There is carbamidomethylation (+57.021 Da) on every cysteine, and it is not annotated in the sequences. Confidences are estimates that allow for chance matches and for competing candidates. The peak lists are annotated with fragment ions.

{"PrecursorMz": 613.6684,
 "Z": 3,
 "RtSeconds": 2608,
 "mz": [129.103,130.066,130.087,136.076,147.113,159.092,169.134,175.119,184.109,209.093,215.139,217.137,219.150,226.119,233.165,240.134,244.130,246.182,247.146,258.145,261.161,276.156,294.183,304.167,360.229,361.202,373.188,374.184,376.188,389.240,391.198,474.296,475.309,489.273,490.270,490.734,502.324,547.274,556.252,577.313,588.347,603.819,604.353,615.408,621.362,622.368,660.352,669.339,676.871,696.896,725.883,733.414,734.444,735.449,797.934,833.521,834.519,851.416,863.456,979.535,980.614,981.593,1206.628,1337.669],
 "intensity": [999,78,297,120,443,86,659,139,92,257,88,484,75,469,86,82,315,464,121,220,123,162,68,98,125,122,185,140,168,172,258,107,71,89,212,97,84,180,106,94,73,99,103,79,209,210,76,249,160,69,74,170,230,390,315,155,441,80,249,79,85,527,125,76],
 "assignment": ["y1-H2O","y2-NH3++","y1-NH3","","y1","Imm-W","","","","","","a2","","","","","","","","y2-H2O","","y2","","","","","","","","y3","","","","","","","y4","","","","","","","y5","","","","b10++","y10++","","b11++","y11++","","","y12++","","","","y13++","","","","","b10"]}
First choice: LMELHRQ(+0.98)WELLLEK
Confidence in the match: 90%
Other candidates: none
Modifications: deamidation on Q7; Calculated mass: 1837.9760 Da; Backbone bonds with an ion: 9 of 13; From protein: Spectrin alpha chain, non-erythrocytic 1 (SPTAN1, Q13813); Position in protein: 124-137

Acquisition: The material is from Homo sapiens. Experimental condition: material: lens fiber cells; extract: urea-insoluble fraction. Enzyme: trypsin. For these measurements the instrument was Q Exactive and fragmentation was done by HCD.